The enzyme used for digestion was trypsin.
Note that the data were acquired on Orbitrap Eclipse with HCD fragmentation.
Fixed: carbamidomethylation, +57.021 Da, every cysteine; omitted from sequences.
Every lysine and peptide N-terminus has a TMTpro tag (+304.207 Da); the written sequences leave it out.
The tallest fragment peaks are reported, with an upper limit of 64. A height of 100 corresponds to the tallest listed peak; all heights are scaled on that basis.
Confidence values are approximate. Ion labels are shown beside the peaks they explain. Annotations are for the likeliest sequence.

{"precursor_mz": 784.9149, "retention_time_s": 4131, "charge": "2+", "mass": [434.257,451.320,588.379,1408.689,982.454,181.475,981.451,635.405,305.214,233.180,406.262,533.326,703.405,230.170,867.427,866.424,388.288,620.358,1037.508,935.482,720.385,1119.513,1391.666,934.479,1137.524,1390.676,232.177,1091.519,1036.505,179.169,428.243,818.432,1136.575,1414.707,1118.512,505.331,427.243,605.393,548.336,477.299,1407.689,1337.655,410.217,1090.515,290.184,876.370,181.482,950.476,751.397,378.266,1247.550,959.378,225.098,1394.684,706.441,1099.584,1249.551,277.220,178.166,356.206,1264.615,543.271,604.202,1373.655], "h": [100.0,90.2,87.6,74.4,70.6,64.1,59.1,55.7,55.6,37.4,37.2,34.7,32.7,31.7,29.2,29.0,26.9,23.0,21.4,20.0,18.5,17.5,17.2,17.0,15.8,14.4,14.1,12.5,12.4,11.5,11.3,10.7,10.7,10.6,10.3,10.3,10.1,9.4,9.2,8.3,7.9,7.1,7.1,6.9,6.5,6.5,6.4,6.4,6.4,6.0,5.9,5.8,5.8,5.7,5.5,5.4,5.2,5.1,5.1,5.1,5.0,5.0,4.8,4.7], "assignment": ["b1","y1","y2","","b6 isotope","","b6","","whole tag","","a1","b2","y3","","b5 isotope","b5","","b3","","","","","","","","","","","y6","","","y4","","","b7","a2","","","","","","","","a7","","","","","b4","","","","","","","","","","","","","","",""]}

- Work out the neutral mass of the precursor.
  Neutral mass = 2 × (m/z − 1.00728) = 1567.815 Da.

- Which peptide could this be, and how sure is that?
  * EVSMDDHK, near certain, 98%

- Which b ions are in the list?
  b1, b2, b3, b4, b5, b6 and b7.

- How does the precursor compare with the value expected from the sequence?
  From the calculated m/z, 784.9153, an error of -0.6 ppm follows.